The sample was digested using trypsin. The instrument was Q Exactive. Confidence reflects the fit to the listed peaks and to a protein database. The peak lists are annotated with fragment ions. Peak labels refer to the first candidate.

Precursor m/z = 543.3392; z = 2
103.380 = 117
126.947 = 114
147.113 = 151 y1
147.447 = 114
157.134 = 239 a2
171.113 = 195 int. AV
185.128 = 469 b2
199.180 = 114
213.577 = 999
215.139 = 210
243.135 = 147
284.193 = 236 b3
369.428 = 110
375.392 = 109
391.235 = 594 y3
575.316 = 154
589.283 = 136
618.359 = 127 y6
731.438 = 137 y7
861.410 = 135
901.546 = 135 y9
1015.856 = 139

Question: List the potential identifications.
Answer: IAVAIAGVPFK
Certainty: very strong, 99%

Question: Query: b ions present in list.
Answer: b2 and b3.

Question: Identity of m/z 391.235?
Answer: m/z 391.235 corresponds to y3, i.e. the last 3 residues (PFK), charge 1+.

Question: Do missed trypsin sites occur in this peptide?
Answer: Missed sites: 0.